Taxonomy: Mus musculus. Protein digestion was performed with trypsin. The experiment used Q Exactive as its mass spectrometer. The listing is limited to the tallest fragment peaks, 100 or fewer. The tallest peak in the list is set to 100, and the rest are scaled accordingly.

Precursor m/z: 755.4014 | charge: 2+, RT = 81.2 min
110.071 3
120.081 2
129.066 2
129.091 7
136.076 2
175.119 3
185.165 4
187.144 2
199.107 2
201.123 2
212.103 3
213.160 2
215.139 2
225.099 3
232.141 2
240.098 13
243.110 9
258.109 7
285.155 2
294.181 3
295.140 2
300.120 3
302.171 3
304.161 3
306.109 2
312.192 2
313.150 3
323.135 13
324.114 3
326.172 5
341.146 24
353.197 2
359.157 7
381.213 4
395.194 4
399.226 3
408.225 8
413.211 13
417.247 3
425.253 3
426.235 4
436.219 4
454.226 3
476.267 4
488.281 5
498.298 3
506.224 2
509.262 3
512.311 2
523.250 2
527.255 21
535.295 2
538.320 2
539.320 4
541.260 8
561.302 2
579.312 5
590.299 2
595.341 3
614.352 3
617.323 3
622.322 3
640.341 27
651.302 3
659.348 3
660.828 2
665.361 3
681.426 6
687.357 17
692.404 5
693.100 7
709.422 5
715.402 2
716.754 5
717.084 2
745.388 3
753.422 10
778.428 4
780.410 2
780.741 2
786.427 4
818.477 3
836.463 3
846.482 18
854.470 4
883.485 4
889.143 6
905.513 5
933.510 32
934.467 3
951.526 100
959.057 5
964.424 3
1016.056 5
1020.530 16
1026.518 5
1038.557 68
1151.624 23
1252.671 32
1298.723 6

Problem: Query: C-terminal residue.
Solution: S (serine).

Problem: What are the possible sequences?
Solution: EQTLSPTIINGLHS (99%)

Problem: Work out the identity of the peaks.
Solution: 110.071 is Imm-H, 187.144 is int. TL-CO, 199.107 is int. PT, 201.123 is int. LS, 215.139 is int. TL, 225.099 is y2-H2O, 240.098 is b2-H2O, 243.110 is y2, 258.109 is b2, 285.155 is int. ING, 294.181 is int. PTI-H2O, 302.171 is int. TLS, 312.192 is int. PTI, 341.146 is b3-H2O, 359.157 is b3, 399.226 is int. TLSP, 413.211 is y4, 454.226 is b4-H2O, 476.267 is y9++, 527.255 is y5, 539.320 is int. PTIIN, 541.260 is b5-H2O, 622.322 is y6-H2O, 640.341 is y6, 753.422 is y7, 836.463 is y8-H2O, 854.470 is y8, 933.510 is y9-H2O, 951.526 is y9, 1020.530 is y10-H2O, 1038.557 is y10, 1151.624 is y11, 1252.671 is y12